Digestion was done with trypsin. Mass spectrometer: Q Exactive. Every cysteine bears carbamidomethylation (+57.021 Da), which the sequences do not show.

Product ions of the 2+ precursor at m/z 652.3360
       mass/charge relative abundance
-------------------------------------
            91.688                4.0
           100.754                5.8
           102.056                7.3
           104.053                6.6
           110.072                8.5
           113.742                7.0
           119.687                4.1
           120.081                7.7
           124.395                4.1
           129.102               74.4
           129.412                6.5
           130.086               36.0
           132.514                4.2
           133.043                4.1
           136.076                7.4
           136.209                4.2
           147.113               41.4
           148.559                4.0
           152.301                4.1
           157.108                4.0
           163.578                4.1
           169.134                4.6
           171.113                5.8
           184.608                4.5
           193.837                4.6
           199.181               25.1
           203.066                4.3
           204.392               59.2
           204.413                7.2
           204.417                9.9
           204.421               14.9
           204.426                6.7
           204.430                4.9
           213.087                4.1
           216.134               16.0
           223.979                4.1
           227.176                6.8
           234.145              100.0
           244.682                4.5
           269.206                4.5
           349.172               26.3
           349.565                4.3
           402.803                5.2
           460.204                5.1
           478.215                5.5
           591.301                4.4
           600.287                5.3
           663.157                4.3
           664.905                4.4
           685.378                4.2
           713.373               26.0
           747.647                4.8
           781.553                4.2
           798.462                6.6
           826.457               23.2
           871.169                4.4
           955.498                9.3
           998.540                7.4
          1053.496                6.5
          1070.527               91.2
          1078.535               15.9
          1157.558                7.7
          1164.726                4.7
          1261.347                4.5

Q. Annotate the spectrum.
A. [(147.113, "y1+ +K"), (234.145, "y2+ +S"), (349.172, "y3+ +D"), (478.215, "y4+ +E"), (591.301, "y5+ +L"), (600.287, "b4+"), (713.373, "b5+ +L"), (826.457, "b6+ +L"), (955.498, "b7+ +E"), (1070.527, "b8+ +D"), (1157.558, "b9+ +S"), (129.102, "y1-H2O+"), (130.086, "y1-NH3+"), (216.134, "y2-H2O+"), (460.204, "y4-H2O+"), (1053.496, "b8-NH3+"), (685.378, "a5+"), (798.462, "a6+"), (199.181, "internal LL-CO"), (203.066, "internal DS"), (227.176, "internal LL"), (102.056, "E immonium")]

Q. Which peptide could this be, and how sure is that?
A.
- RWEQLLEDSK | very strong, 99%

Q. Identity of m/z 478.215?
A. m/z 478.215 is y4+: the last 4 residues (EDSK), charge 1+.

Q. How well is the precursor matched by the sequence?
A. Calculation gives m/z 652.3357, hence an error of +0.5 ppm.

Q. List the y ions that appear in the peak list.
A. y1, y2, y3, y4 and y5.

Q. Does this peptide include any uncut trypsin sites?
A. It contains 1, located after R1.